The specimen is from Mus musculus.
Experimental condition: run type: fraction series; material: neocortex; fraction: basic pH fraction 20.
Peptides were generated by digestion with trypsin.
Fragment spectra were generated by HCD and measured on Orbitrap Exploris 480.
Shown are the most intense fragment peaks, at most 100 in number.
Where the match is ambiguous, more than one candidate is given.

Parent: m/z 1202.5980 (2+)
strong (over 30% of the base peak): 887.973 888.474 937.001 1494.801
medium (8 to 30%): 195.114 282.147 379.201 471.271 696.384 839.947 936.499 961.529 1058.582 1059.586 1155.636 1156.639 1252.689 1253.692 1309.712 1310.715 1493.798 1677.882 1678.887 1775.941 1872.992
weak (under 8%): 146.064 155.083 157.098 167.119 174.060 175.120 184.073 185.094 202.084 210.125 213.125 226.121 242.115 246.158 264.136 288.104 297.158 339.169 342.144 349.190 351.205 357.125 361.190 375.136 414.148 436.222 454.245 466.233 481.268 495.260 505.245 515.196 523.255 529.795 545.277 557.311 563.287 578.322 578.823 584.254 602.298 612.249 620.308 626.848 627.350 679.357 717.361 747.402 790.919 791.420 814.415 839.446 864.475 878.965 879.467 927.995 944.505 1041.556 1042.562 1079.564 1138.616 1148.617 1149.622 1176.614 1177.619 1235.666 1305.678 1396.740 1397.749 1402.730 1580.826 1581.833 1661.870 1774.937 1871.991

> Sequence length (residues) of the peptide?
Residue count: 24.

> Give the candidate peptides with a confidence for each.
1. [Acetyl]-MNSGTPPPSPSGPPPPPAPQPQAR, near certain, 99%

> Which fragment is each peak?
m/z 175.12: y1
m/z 246.16: y2
m/z 471.27: y4
m/z 696.38: y6
m/z 864.48: y8
m/z 961.53: y9
m/z 1058.58: y10
m/z 1155.64: y11
m/z 1252.69: y12
m/z 626.85: y12^2
m/z 1309.71: y13
m/z 1396.74: y14
m/z 1493.80: y15
m/z 747.40: y15^2
m/z 1580.83: y16
m/z 790.92: y16^2
m/z 1677.88: y17
m/z 839.45: y17^2
m/z 1774.94: y18
m/z 887.97: y18^2
m/z 1871.99: y19
m/z 936.50: y19^2
m/z 174.06: b1
m/z 288.10: b2
m/z 375.14: b3
m/z 454.25: y4-17
m/z 679.36: y6-17
m/z 944.51: y9-17
m/z 1041.56: y10-17
m/z 1138.62: y11-17
m/z 1235.67: y12-17
m/z 878.97: y18-18^2
m/z 879.47: y18-17^2
m/z 357.13: b3-18
m/z 414.15: b4-18
m/z 515.20: b5-18
m/z 612.25: b6-18
m/z 146.06: a1
m/z 242.12: int(PSG)
m/z 264.14: int(PPS-18)
m/z 282.15: int(PPS)
m/z 297.16: int(APQ)
m/z 339.17: int(PSGP)
m/z 349.19: int(GPPP)
m/z 379.20: int(PPPS)
m/z 436.22: int(PSGPP)
m/z 466.23: int(PPSPS)
m/z 523.26: int(PPSPSG)
m/z 557.31: int(PPPPPA)
m/z 563.29: int(PPPSPS)
m/z 627.35: y12^2+i
m/z 839.95: y17^2+i
m/z 1042.56: y10-17+i
m/z 1059.59: y10+i
m/z 1156.64: y11+i
m/z 1253.69: y12+i
m/z 1310.72: y13+i

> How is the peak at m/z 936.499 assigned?
The ion at m/z 936.499 is y19^2, corresponding to the last 19 residues (PPPSPSGPPPPPAPQPQAR), charge 2+.

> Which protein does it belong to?
Wolframin (Wfs1, P56695), residues 1 to 24.

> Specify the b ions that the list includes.
b1, b2 and b3.